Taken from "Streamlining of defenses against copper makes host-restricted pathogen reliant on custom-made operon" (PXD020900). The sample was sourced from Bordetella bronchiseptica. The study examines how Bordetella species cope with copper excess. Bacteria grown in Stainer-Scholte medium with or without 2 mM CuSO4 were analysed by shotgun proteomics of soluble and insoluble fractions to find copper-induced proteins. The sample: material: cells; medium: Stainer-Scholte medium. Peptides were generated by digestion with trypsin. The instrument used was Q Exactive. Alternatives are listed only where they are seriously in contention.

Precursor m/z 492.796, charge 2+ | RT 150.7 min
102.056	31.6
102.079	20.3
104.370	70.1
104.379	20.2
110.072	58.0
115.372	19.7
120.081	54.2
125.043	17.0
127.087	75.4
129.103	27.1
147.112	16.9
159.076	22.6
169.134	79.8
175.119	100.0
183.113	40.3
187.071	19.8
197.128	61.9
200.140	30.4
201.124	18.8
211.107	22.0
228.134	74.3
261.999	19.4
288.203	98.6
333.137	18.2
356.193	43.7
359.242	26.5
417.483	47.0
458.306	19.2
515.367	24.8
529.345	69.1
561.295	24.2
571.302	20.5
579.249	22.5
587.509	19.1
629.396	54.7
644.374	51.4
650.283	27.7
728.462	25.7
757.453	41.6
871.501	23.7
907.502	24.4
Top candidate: LNLDAVIAR - 99%
Calculated mass: 983.5764 Da; Backbone bonds with an ion: 7 of 8; Species: Bordetella bronchiseptica; Precursor neutral mass: 983.577 Da; Residues the ladder does not order: I7-A8
Marked peaks:
175.119,y1
200.140,a2
211.107,b2-NH3
228.134,b2
359.242,y3
458.306,y4
529.345,y5
644.374,y6
757.453,y7
871.501,y8